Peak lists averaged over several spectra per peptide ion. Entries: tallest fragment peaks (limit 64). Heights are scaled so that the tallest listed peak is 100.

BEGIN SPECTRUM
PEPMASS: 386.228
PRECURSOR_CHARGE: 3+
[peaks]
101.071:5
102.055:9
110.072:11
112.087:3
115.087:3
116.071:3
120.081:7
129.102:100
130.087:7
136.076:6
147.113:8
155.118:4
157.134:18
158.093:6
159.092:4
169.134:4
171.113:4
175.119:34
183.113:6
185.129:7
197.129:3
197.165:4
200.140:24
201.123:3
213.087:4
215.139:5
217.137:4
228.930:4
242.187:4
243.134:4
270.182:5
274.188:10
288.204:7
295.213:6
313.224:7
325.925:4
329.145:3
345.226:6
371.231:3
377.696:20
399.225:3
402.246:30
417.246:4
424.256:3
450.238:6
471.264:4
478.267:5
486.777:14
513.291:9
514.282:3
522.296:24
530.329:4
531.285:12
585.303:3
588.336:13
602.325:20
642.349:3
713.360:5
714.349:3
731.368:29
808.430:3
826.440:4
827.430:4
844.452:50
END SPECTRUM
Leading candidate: IAKLEAEQVR [0.99]
Mods: none; Molecular formula: C50H89N15O16; Stretches of unproven order: none
Fragment annotation:
175.12,y1
274.19,y2
402.25,y3
531.29,y4
602.33,y5
731.37,y6
844.45,y7
486.78,y8++
522.30,y9++
185.13,b2
313.22,b3
158.09,y1-NH3
585.30,y5-NH3
713.36,y6-H2O
714.35,y6-NH3
826.44,y7-H2O
827.43,y7-NH3
478.27,y8-NH3++
295.21,b3-H2O
157.13,a2
200.14,internal AK
215.14,internal LE-CO
242.19,internal KL
243.13,internal LE
329.15,internal AEQ
371.23,internal KLE
101.07,imm Q
102.06,imm E
112.09,imm R-NH3

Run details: The sample is from Escherichia coli. The experiment used HCD for fragmentation.